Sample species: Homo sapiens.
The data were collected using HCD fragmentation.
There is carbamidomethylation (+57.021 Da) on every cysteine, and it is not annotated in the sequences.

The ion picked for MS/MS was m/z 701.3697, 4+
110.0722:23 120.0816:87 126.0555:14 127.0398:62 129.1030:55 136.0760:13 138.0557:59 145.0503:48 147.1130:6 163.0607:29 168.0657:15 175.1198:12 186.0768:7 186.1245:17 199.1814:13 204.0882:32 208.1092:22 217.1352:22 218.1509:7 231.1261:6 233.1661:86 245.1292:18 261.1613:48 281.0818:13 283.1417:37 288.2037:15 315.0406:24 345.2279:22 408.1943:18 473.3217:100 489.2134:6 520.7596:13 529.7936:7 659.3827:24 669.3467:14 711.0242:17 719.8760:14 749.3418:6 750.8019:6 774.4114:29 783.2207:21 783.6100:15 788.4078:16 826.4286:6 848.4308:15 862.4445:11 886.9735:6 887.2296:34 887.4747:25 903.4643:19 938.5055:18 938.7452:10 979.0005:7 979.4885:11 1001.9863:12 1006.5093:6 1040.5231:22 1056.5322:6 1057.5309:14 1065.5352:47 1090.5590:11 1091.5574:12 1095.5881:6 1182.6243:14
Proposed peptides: {"FLINGKPFYFHGVNKHEDADIRGK": "high, 90%"}
Modified residues: none
Precursor mass error: +3.4 ppm
Explained intensity: 46%
Species: Homo sapiens
Residues whose order the peaks leave open: F1-L2, I3-K6, P7-F10, G12-K15, A19-D20, I21-G23
Peaks accounted for:
110.07	Imm-H
120.08	Imm-F
129.10	y1-H2O
136.08	Imm-Y
147.11	y1
186.12	y2-H2O
233.17	a2
261.16	b2
408.19	internal PFY
473.32	y4
520.76	y9^2+
659.38	y6
719.88	y13^2+
749.34	internal PFYFHG
774.41	y7
788.41	y14^2+
903.46	y8
1006.51	b17-NH3^2+
1040.52	y9
1056.53	y18-H2O^2+
1065.54	y18^2+